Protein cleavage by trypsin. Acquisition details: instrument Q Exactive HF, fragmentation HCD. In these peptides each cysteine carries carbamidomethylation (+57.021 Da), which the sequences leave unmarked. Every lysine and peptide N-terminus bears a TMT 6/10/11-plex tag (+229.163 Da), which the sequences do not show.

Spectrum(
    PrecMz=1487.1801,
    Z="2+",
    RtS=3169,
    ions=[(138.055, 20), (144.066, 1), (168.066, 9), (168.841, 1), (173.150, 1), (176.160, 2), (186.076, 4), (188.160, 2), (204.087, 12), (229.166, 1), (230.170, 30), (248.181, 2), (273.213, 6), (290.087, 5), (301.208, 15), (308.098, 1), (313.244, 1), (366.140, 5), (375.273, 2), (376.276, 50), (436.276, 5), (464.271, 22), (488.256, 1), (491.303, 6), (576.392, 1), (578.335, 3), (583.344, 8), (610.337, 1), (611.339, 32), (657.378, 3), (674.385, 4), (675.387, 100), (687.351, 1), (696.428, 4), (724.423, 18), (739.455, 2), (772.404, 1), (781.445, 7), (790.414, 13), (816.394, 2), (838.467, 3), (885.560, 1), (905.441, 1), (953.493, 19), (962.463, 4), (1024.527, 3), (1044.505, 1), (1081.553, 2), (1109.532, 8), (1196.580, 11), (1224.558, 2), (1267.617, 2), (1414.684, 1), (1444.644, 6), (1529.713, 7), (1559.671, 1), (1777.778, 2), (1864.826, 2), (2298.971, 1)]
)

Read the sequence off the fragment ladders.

The 2+ precursor ion, m/z 1487.1801, has neutral mass 2972.346 Da.

Reading the y ions from the C-terminus, with water plus a proton (19.018) as the start:
y1 376.276: +357.258 = K(+229.16)
y2 491.303: +115.027 = D
y3 578.335: +87.032 = S
y4 675.387: +97.052 = P
y5 790.414: +115.027 = D
y6 905.441: +115.027 = D
y7 962.463: +57.022 = G
y8 1109.532: +147.069 = F
y9 1224.558: +115.026 = D
y11 1444.644: +220.086 = a gap that may be G + Y (this step gives no order)
y12 1559.671: +115.027 = D
y14 1777.778: +218.107 = a gap that may be A + F (this step gives no order)
Spacing between the final y ion and MH+: 1195.57 = a stretch that the mass alone does not identify

Reading from the N-terminal end, the b series starts at a proton (1.007):
b1 301.208: +300.201 = A with the terminal +229.16
b2 464.271: +163.063 = Y
b3 611.339: +147.068 = F
b4 724.423: +113.084 = L/I
b5 781.445: +57.022 = G
b6 838.467: +57.022 = G
b7 953.493: +115.026 = D
b8 1024.527: +71.034 = A
b9 1081.553: +57.026 = G
b10 1196.580: +115.027 = D
b11 1267.617: +71.037 = A
b12 1414.684: +147.067 = F
b13 1529.713: +115.029 = D
b(n) 1864.826: +335.113 = a stretch that the mass alone does not identify
b(n) 2298.971: +434.145 = a stretch that the mass alone does not identify

Together the steps give AYFLGGDAGDAFD[220.086 Da]DFGDDPSDK, with each open stretch written as its mass. Leu and Ile weigh the same, so both are written L.

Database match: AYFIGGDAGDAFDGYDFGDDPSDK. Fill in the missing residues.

220.086: GY, 220.085 by calculation
Peptide mass: 2972.339 Da (calculated).

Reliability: 0.99
Assigned peaks:
ion	m/z
tag ion	230.170
a1	273.213
b1	301.208
y1	376.276
a2	436.276
b2	464.271
y2	491.303
y3	578.335
a3	583.344
b3	611.339
y4-H2O	657.378
y4	675.387
a4	696.428
b4	724.423
y5-H2O	772.404
b5	781.445
y5	790.414
b6	838.467
y6	905.441
b7	953.493
y7	962.463
b8	1024.527
b9	1081.553
y8	1109.532
b10	1196.580
y9	1224.558
b11	1267.617
b12	1414.684
y11	1444.644
b13	1529.713
y12	1559.671
y14	1777.778
b16	1864.826
b20	2298.971